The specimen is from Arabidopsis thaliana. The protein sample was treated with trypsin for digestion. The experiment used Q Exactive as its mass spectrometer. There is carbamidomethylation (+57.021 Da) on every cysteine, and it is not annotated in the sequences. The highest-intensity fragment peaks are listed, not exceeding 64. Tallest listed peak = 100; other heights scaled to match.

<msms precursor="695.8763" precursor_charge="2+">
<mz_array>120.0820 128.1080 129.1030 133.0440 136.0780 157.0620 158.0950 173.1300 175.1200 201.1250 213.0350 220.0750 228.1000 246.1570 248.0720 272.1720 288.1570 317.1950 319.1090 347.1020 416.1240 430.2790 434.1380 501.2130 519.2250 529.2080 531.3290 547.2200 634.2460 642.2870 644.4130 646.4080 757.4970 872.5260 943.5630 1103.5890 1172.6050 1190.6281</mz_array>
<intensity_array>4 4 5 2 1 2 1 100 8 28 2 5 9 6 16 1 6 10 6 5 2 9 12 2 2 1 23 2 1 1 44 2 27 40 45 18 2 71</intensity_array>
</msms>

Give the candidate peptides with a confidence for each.
TVSCADILTLAAR
Certainty: 99%
Next best: none found

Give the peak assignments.
mz,ion
175.1200,y1
246.1570,y2
317.1950,y3
430.2790,y4
531.3290,y5
644.4130,y6
757.4970,y7
872.5260,y8
943.5630,y9
1103.5890,y10
1190.6281,y11
201.1250,b2
288.1570,b3
519.2250,b5
158.0950,y1-17
501.2130,b5-18
173.1300,a2
220.0750,internal SC-28
248.0720,internal SC
319.1090,internal SCA
347.1020,internal CAD
434.1380,internal SCAD
133.0440,immonium C(cam)

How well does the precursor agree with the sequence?
Error in ppm: +6.8 (calculated m/z 695.8716).